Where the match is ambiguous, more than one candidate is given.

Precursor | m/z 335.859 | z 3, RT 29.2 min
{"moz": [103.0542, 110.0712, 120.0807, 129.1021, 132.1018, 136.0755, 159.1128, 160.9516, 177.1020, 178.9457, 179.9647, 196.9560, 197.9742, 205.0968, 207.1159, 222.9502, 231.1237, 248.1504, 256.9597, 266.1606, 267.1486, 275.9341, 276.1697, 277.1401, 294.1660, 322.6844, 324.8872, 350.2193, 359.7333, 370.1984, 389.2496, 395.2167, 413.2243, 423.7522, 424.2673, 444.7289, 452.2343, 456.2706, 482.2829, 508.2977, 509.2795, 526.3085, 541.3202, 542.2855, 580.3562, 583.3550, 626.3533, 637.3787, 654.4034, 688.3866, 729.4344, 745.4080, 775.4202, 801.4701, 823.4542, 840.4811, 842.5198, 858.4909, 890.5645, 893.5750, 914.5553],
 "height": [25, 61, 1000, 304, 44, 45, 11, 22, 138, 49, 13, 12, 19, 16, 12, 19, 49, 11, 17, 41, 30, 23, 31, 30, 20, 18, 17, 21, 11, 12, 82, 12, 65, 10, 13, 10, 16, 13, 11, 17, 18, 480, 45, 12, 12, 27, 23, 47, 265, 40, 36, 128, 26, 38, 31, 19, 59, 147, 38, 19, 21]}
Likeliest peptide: FGFKHRTL - very high
Modified residues: none
Elemental formula: C48H72N14O10
Explained intensity: 63%
Backbone bonds with an ion: 6 of 7
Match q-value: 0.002
Order taken from the database: R6-T7
Fragment matches: 110.07 (imm. H); 120.08 (imm. F); 132.10 (y1); 177.10 (a2); 205.10 (b2); 266.16 (int KH); 276.17 (int FK); 294.17 (int HR); 389.25 (y3); 395.22 (int HRT); 508.30 (y4-H2O); 509.28 (y4-NH3); 526.31 (y4); 637.38 (y5-NH3); 654.40 (y5); 801.47 (y6); 840.48 (y7-H2O); 858.49 (y7)

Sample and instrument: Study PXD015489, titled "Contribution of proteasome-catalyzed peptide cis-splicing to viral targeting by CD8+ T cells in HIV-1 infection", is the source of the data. The sample originates from Homo sapiens. Recorded for this sample: strain: C8166; material: T cell line cells; treatment: uninfected; extract: HLA class I-bound peptides (W6/32 immunoprecipitation). Take into account that no protease digestion was applied to these peptides. Measured on Orbitrap Fusion Lumos.